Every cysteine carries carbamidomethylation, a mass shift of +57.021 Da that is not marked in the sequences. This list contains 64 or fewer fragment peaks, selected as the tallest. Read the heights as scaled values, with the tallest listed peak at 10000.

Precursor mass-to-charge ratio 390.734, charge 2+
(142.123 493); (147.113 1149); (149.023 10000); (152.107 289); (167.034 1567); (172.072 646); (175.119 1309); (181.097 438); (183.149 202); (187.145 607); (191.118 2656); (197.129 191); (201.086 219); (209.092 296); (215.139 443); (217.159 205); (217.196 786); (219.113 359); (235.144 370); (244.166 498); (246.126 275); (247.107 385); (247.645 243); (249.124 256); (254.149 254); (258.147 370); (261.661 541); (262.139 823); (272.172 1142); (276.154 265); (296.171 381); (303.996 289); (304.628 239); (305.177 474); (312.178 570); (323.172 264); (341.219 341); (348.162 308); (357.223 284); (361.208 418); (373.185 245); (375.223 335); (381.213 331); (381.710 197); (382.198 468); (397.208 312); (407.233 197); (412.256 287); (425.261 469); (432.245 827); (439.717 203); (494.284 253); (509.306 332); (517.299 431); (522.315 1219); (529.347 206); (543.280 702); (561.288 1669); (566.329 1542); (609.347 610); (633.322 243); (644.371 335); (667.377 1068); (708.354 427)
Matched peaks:
y1 147.11
a2 187.15
b2-18 197.13
b2 215.14
y2 244.17
b3-18 254.15
y4 412.26
y5 509.31
y6 566.33
y7 667.38
Assignment: LTGPPAPK (highly likely, 90%)
Intensity explained: 15%
Backbone bonds with an ion: 6 of 7
Source protein: Glycerol-3-phosphate phosphatase (PGP, Q2T9S4)
Residues: 113-120
Species: Bos taurus
Precursor neutral mass: 779.453 Da
Residues the ladder does not order: P5-A6

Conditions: Species: Bos taurus. Sample conditions: material: hypothalamic arcuate nucleus. Digestion: trypsin. The peptide ions were fragmented by HCD; the mass spectrometer was Q Exactive HF.